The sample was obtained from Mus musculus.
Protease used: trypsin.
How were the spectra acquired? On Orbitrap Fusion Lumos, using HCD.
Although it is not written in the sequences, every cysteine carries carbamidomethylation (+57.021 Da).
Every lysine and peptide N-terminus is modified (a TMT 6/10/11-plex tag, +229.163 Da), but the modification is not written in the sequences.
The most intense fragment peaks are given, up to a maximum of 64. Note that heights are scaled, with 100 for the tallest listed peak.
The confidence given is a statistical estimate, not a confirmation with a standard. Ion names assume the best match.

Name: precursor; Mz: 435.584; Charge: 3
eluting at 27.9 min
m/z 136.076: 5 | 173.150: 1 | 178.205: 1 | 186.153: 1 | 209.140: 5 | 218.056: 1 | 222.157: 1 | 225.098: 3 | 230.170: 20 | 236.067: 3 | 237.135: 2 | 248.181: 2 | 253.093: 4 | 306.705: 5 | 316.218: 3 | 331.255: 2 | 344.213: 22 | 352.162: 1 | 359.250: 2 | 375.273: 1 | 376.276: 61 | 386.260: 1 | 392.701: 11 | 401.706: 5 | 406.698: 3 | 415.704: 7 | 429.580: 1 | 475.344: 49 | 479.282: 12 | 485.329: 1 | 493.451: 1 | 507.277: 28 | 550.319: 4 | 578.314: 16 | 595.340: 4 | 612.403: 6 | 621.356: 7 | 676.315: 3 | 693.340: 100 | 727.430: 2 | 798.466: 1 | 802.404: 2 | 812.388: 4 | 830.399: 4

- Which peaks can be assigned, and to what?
  y(1) +K = 376.276, y(2) +V = 475.344, y(3) +H = 612.403, y(3)²⁺ = 306.705, y(4) +D = 727.430, y(5) +A = 798.466, b(1) +N = 344.213, b(2) +Y = 507.277, b(3) +A = 578.314, b(4) +D = 693.340, b(5) +H = 830.399, b(5)²⁺ = 415.704, y(1)-NH3 = 359.250, b(4)-NH3 = 676.315, b(5)-H2O = 812.388, b(5)-H2O²⁺ = 406.698, a(1) = 316.218, a(2) = 479.282, a(3) = 550.319, a(5) = 802.404, precursor-H2O³⁺ = 429.580, internal HV-CO = 209.140, internal DH-CO = 225.098, internal HV = 237.135, internal DH = 253.093, internal DHV = 352.162, imm(Y) = 136.076, intact tag = 230.170

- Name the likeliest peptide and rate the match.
  NYADHVK - 99%

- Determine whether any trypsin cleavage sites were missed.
  No missed sites.

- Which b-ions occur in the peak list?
  b1, b2, b3, b4 and b5.

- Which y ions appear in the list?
  y1, y2, y3, y4 and y5.